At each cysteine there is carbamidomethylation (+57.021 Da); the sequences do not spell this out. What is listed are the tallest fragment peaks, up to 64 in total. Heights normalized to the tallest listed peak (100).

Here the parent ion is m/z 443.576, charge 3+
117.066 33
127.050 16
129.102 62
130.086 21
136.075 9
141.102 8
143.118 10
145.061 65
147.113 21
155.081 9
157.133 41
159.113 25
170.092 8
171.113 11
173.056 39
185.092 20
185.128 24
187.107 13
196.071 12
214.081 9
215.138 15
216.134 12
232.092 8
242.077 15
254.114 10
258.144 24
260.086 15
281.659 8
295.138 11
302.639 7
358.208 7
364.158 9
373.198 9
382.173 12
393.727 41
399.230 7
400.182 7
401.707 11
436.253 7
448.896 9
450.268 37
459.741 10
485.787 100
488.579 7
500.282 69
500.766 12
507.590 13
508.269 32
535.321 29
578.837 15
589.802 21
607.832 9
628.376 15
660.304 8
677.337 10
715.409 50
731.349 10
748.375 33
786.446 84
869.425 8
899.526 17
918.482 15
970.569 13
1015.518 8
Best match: DGSVAIASKPREV (very strong, 99%)
Explained intensity: 59%
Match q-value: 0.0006
Protein: Succinyl-CoA:3-ketoacid coenzyme A transferase 1, mitochondrial (OXCT1, P55809)
Taxon: Homo sapiens
Precursor neutral mass: 1327.706 Da
Residues whose order the peaks leave open: D1-G2, P10-V13
Explained peaks:
117.066 33 ?
127.050 16 ?
129.102 62 ?
130.086 21 ?
136.075 9 ?
141.102 8 ?
143.118 10 int(VA-CO)
145.061 65 a2
147.113 21 ?
155.081 9 ?
157.133 41 int(AI-CO)
159.113 25 int(SV-CO)
170.092 8 ?
171.113 11 int(VA)
173.056 39 b2
185.092 20 ?
185.128 24 int(AI)
187.107 13 int(SV)
196.071 12 ?
214.081 9 ?
215.138 15 ?
216.134 12 int(SK)
232.092 8 a3
242.077 15 b3-H2O
254.114 10 ?
258.144 24 int(SVA)
260.086 15 b3
281.659 8 ?
295.138 11 ?
302.639 7 ?
358.208 7 y6^2+
364.158 9 ?
373.198 9 ?
382.173 12 ?
393.727 41 y7^2+
399.230 7 ?
400.182 7 ?
401.707 11 ?
436.253 7 ?
448.896 9 ?
450.268 37 y8^2+
459.741 10 ?
485.787 100 y9^2+
488.579 7 ?
500.282 69 y4
500.766 12 ?
507.590 13 ?
508.269 32 ?
535.321 29 y10^2+
578.837 15 y11^2+
589.802 21 ?
607.832 9 ?
628.376 15 y5
660.304 8 ?
677.337 10 ?
715.409 50 y6
731.349 10 ?
748.375 33 ?
786.446 84 y7
869.425 8 ?
899.526 17 y8
918.482 15 ?
970.569 13 y9
1015.518 8 ?

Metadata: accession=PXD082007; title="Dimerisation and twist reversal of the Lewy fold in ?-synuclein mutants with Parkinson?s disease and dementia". Species sampled: Homo sapiens. Conditions of this sample: material: brain; extract: sarkosyl-insoluble fraction; method: label-free LC-MS/MS, Q Exactive Plus. Digested with trypsin. Acquired with HCD fragmentation.